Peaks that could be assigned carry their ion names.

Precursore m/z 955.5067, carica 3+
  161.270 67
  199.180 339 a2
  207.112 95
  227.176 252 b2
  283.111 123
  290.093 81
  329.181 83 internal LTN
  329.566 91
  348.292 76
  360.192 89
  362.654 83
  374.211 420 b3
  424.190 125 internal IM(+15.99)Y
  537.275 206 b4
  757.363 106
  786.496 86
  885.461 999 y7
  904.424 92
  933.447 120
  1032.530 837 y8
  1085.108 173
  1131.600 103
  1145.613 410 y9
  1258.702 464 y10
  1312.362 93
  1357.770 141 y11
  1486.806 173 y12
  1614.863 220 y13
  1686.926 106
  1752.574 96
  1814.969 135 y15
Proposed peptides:
1. LIM(+15.99)YLTNNASIQEVLLFPQMRPEK (0.90)
Modified residues: oxidation on M3; Molecular formula: C129H210N32O37S2; Precursor error: +0.2 ppm; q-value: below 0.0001; Source protein: Lysine--tRNA ligase (lysS, A5FIL3); Neutral mass: 2863.498 Da; Residues the ladder does not order: L5-A9, S10-I11, P18-K24

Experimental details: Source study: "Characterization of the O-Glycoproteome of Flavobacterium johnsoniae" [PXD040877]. Species of origin: Flavobacterium johnsoniae UW101. Cleaved with trypsin. Instrument of acquisition: Orbitrap Fusion Lumos.